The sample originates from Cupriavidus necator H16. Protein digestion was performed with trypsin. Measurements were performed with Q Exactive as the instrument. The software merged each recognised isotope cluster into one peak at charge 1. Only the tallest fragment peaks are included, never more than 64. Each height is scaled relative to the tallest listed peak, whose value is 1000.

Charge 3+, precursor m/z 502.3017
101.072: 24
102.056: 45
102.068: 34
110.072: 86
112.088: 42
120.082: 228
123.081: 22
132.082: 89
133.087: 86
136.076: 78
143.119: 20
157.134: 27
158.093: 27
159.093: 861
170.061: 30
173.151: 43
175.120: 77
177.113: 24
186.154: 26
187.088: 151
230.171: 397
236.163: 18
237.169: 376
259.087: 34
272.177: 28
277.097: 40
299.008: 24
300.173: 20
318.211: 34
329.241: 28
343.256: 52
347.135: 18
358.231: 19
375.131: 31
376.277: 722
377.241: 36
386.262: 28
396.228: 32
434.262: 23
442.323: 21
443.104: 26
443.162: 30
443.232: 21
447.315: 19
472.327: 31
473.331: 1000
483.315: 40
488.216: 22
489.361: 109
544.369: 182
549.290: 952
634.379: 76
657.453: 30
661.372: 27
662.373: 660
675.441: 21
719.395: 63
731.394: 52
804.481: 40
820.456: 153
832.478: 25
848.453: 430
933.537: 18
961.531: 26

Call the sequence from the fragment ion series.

The uncharged mass of the precursor at m/z 502.3017 (3+) is 1503.883 Da.

Reading the y ions from the C-terminus, with water plus a proton (19.018) as the start:
y1 376.277: +357.259 = K(+229.16)
y2 473.331: +97.054 = P
y3 544.369: +71.038 = A
y4 657.453: +113.084 = L/I
Step from the final y ion to the whole peptide (MH+): 847.44 = a gap that this step does not resolve

b series from the N-terminal end, starting value H+ (1.007):
b1 377.241: +376.234 = F with the terminal +229.16
b2 434.262: +57.021 = G
b3 549.290: +115.028 = D
b4 662.373: +113.083 = L/I
b5 848.453: +186.080 = W
b6 961.531: +113.078 = L/I
From the final b ion to the whole peptide (MH+ minus water): 525.35 = a gap that this step does not resolve

The matched peptide is [TMT6plex]-FGDIWLAPK[TMT6plex], calculated mass 1503.886 Da. Caveat: nothing in these steps tells L from I.

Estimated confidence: firm, 99%
Assigned peaks: 376.277: y1; 473.331: y2; 237.169: y2^2; 544.369: y3; 657.453: y4; 377.241: b1; 434.262: b2; 549.290: b3; 662.373: b4; 848.453: b5; 961.531: b6; 634.379: a4; 820.456: a5; 933.537: a6; 272.177: internal-IW-CO; 300.173: internal-IW; 120.082: imm(F); 159.093: imm(W); 230.171: tag ion